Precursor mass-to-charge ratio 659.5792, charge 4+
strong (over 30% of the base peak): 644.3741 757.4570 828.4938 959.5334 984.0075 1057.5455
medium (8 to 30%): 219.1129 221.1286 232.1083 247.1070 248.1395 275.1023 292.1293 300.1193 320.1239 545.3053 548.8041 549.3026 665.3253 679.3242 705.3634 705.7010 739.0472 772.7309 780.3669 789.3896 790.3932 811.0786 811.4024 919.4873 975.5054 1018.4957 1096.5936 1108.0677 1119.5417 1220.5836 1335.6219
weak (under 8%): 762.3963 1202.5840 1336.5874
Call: (cam)-FDTTFESARPTQTHMALVQLER [tentative]; FD(cam)TTFESARPTQTHMALVQLER [speculative]
Protein match: NAD-dependent protein deacylase sirtuin-6 (SIRT6, Q8N6T7)
Protein's organism: Homo sapiens
Observed mass: 2634.288 Da
Identified fragments (best match): 292.1293 [a2] | 320.1239 [b2] | 545.3053 [y4] | 548.8041 [y9^2] | 549.3026 [y9^2 M+1] | 644.3741 [y5] | 705.3634 [y18^3] | 705.7010 [y18^3 M+1] | 739.0472 [y19^3] | 757.4570 [y6] | 762.3963 [y13^2] | 772.7309 [y20^3] | 811.0786 [y21^3] | 828.4938 [y7] | 919.4873 [y16^2] | 959.5334 [y8] | 975.5054 [y17-NH3^2] | 984.0075 [y17^2] | 1057.5455 [y18^2] | 1096.5936 [y9] | 1108.0677 [y19^2]

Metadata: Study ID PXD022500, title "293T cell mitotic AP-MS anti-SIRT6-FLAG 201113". Source organism: Homo sapiens. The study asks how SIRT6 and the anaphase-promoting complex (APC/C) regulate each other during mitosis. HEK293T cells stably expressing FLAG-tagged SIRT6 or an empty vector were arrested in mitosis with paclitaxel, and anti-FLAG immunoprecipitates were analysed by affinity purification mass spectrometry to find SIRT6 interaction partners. The sample: strain: HEK293T; material: cells; treatment: paclitaxel (mitotic arrest); time: mitosis; medium: DMEM with 10% fetal bovine serum; extract: anti-FLAG immunoprecipitation, in-gel digest. The proteins underwent trypsin digestion. The measurements used Q Exactive HF as the mass spectrometer and HCD for fragmentation.